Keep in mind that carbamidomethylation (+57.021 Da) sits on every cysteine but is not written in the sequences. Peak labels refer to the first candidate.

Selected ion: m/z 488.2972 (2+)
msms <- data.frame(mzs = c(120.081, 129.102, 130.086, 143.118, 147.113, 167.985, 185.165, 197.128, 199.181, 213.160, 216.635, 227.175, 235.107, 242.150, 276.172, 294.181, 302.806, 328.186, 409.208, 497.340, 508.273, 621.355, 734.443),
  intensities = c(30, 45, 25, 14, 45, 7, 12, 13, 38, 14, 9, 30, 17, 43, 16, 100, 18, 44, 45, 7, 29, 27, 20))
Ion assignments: 147.113 is y1+ +K, 294.181 is y2+ +F, 409.208 is y3+ +D, 508.273 is y4+ +V, 621.355 is y5+ +L, 734.443 is y6+ +I, 242.150 is b3+ +AGL, 129.102 is y1-H2O+, 130.086 is y1-NH3+, 276.172 is y2-H2O+, 185.165 is internal LV-CO, 199.181 is internal LI-CO, 213.160 is internal LV, 227.175 is internal LI, 328.186 is internal LVD, 120.081 is imm. F
ID: AGLILVDFK, 99%
Monoisotopic mass: 974.5801 Da | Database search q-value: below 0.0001 | Protein: Phosphoribosylaminoimidazole-succinocarboxamide synthase (purC, B4EY76) | Location: 169-177 | Species: Proteus mirabilis | Observed mass: 974.580 Da | Order not fixed by the main ion series: A1-L3

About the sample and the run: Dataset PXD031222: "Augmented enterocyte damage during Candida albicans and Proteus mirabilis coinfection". The study covers Candida albicans and Proteus mirabilis HI4320. The protein sample was treated with trypsin for digestion. Recorded on Q Exactive HF.